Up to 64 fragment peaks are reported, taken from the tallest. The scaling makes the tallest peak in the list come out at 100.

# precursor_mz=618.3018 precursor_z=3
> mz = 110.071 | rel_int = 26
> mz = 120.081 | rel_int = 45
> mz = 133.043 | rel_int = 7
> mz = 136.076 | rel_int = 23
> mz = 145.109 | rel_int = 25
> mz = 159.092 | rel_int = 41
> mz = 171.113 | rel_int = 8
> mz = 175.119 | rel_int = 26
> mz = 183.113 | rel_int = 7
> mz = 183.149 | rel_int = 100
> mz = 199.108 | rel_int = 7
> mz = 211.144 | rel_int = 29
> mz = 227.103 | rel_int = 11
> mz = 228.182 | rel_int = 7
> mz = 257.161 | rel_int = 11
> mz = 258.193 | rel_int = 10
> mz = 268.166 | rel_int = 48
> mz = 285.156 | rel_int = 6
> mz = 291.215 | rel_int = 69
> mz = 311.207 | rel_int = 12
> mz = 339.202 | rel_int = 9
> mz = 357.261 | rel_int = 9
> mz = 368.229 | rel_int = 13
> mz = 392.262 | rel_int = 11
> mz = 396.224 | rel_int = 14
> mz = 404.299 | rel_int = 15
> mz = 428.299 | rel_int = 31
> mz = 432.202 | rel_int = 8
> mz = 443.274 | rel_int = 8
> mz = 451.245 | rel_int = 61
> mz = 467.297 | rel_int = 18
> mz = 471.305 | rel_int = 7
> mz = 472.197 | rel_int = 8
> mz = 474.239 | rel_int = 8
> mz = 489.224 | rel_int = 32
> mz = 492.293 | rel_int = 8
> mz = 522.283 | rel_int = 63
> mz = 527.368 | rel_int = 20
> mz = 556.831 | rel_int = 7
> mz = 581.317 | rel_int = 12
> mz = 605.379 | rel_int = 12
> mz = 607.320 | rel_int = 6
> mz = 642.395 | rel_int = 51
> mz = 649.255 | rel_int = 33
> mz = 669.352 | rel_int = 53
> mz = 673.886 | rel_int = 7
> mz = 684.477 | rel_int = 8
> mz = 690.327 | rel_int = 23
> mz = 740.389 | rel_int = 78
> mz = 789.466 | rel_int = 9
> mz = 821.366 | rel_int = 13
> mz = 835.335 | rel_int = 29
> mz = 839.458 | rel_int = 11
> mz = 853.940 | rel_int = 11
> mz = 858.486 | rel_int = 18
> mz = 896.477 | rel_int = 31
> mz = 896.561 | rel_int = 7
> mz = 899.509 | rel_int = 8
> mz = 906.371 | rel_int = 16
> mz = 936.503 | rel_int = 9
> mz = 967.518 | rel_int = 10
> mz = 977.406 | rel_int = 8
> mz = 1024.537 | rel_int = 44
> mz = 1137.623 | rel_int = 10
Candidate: [iTRAQ4plex]-LVAVDFSAAWC[Carbamidomethyl]GPC[Carbamidomethyl]R
Certainty: almost certain
PTMs: an iTRAQ 4-plex tag on the N-terminus, carbamidomethylation on C11 and carbamidomethylation on C14; Elemental formula: C79[13C]3H125N22[15N]O22S2; Theoretical neutral mass: 1851.8882 Da; Mass error: -2.5 ppm; Cleavages seen: 13 of 14; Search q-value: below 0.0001; Measured neutral mass: 1851.884 Da
Ion assignments: [(175.119, "y1"), (432.202, "y3"), (489.224, "y4"), (649.255, "y5"), (835.335, "y6"), (906.371, "y7"), (977.406, "y8"), (258.193, "b1"), (357.261, "b2"), (428.299, "b3"), (527.368, "b4"), (642.395, "b5"), (789.466, "b6"), (472.197, "y4-NH3"), (858.486, "b7-H2O"), (120.081, "Imm-F"), (133.043, "Imm-C(cam)"), (159.092, "Imm-W"), (145.109, "whole tag")]

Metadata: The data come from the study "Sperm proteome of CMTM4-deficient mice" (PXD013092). Sample origin: Mus musculus. Sample details: material: sperm; itraq mix: Cmtm4 knockout and wild type. The protein sample was treated with trypsin for digestion. Instrument = Q Exactive.